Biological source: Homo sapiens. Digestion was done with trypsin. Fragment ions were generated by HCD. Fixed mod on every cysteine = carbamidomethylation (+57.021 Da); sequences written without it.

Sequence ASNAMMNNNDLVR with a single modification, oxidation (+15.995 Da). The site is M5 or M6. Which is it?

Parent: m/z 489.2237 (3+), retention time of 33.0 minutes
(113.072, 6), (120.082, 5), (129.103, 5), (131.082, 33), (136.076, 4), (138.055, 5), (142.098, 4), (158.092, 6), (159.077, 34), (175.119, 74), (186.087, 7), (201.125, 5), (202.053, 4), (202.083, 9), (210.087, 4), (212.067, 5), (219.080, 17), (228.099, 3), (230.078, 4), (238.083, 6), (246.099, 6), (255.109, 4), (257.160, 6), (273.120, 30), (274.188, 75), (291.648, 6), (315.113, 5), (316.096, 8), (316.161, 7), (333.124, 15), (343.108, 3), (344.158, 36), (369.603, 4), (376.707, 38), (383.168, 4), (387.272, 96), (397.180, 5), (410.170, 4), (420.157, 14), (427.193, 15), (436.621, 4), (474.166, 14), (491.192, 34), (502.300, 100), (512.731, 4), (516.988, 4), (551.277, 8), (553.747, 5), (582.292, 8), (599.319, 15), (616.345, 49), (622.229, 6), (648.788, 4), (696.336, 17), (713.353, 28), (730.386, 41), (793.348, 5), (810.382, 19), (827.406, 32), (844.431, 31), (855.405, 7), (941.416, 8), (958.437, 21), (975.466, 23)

Placement on M5 fits b(5) at 491.192 and y(8) at 975.466; placement on M6 does not. The modification resides on M5; written in full, ASNAM(+15.99)MNNNDLVR.

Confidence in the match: 99%
Marked peaks: y(4) at 502.300, y(3) at 387.272, y(2) at 274.188, y(1) at 175.119, y(5) at 616.345, y(6) at 730.386, b(4) at 344.158, b(2) at 159.077, b(5) at 491.192, a(2) at 131.082, y(7)-NH3 at 827.406, y(7) at 844.431, b(3) at 273.120, y(6)-NH3 at 713.353, y(8) at 975.466, y(8)-NH3 at 958.437, int AM(+15.99) at 219.080, y(5)-NH3 at 599.319, b(5)-CH4SO at 427.193, int NAM(+15.99) at 333.124, int SNAM(+15.99) at 420.157, b(5)-NH3 at 474.166, int SN at 202.083, int NA at 186.087, a(4) at 316.161, b(6) at 622.229, y(2)-NH3 at 257.160, y(1)-NH3 at 158.092, int ND at 230.078, b(3)-H2O at 255.109